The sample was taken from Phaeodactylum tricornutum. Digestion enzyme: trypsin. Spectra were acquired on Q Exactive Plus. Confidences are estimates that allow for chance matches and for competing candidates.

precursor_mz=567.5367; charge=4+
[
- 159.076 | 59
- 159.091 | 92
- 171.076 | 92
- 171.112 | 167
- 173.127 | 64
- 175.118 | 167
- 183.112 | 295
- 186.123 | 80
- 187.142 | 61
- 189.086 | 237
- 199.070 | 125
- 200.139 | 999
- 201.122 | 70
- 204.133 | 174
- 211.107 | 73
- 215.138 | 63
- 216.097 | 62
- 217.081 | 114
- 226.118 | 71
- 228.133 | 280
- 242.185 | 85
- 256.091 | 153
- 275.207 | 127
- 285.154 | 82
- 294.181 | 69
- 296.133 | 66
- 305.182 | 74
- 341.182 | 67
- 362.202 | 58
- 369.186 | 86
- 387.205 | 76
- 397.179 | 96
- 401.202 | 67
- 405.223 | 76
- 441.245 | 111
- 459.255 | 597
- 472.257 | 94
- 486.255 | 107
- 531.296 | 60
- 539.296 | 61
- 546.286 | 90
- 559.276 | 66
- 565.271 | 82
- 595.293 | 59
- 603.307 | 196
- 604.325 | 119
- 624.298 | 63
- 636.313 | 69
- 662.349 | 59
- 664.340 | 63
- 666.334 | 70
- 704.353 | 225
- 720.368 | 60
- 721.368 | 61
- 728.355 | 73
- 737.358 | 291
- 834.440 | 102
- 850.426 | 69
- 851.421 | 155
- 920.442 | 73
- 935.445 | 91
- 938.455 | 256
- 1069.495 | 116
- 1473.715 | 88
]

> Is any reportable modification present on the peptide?
None.

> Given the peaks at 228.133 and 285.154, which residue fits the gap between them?
Gap: 57.021 | Match: glycine (G) | Residue mass: 57.021

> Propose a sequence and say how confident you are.
NLGITSAHPGLHMSFTGSPGTGK
Confidence in the match: almost certain

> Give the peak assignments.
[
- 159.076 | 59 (int(SA))
- 159.091 | 92 (?)
- 171.076 | 92 (int(TS-H2O))
- 171.112 | 167 (int(LG))
- 173.127 | 64 (?)
- 175.118 | 167 (?)
- 183.112 | 295 (?)
- 186.123 | 80 (y2-H2O)
- 187.142 | 61 (int(IT-CO))
- 189.086 | 237 (int(TS))
- 199.070 | 125 (?)
- 200.139 | 999 (a2)
- 201.122 | 70 (?)
- 204.133 | 174 (y2)
- 211.107 | 73 (b2-NH3)
- 215.138 | 63 (int(IT))
- 216.097 | 62 (int(GTG))
- 217.081 | 114 (?)
- 226.118 | 71 (?)
- 228.133 | 280 (b2)
- 242.185 | 85 (?)
- 256.091 | 153 (?)
- 275.207 | 127 (?)
- 285.154 | 82 (b3)
- 294.181 | 69 (?)
- 296.133 | 66 (int(SAH))
- 305.182 | 74 (y3)
- 341.182 | 67 (?)
- 362.202 | 58 (y4)
- 369.186 | 86 (?)
- 387.205 | 76 (?)
- 397.179 | 96 (int(TSAH))
- 401.202 | 67 (?)
- 405.223 | 76 (int(HPGL))
- 441.245 | 111 (y5-H2O)
- 459.255 | 597 (y5)
- 472.257 | 94 (?)
- 486.255 | 107 (?)
- 531.296 | 60 (?)
- 539.296 | 61 (?)
- 546.286 | 90 (y6)
- 559.276 | 66 (?)
- 565.271 | 82 (?)
- 595.293 | 59 (?)
- 603.307 | 196 (y7)
- 604.325 | 119 (?)
- 624.298 | 63 (?)
- 636.313 | 69 (?)
- 662.349 | 59 (?)
- 664.340 | 63 (?)
- 666.334 | 70 (?)
- 704.353 | 225 (y8)
- 720.368 | 60 (?)
- 721.368 | 61 (?)
- 728.355 | 73 (y15-H2O^2)
- 737.358 | 291 (y15^2)
- 834.440 | 102 (?)
- 850.426 | 69 (?)
- 851.421 | 155 (y9)
- 920.442 | 73 (y10-H2O)
- 935.445 | 91 (y19^2)
- 938.455 | 256 (y10)
- 1069.495 | 116 (y11)
- 1473.715 | 88 (y15)
]